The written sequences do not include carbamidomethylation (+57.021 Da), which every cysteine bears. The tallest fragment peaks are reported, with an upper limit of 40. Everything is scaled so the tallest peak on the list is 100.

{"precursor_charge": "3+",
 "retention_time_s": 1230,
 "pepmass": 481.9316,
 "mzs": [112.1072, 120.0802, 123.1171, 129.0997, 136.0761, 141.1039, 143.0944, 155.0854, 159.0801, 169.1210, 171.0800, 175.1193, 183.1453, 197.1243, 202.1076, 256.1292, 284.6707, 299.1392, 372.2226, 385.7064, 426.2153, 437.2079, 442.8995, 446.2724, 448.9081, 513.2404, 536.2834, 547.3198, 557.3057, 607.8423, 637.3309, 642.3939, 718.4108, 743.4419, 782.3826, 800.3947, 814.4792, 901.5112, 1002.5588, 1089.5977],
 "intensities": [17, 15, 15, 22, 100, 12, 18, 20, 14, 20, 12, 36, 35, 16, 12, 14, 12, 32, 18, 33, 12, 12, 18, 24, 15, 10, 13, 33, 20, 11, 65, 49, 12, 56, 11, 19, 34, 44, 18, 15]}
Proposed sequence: VPGTSTSATLT[Dehydrated]GLTR
ID confidence: 30%
Other possibilities: VPGTSTSAT[Dehydrated]LTGLTR 20%; something unlisted 50%
Too few site-determining ions to place the modification firmly.
Interpreted peaks (top candidate): y7 at 743.4419 | y6 at 642.3939 | y9 at 901.5112 | y1 at 175.1193 | y8 at 814.4792 | y4 at 446.2724 | y10 at 1002.5588 | y7(2+) at 372.2226 | y14(3+) at 448.9081 | y11 at 1089.5977 | PGT internal at 256.1292

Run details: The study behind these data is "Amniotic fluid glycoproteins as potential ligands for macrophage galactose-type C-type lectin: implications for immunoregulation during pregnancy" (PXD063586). Sample source (organism): Homo sapiens. Sample details: material: amniotic fluid. Proteins were subjected to digestion with trypsin. The peptides were measured on Orbitrap Exploris 480.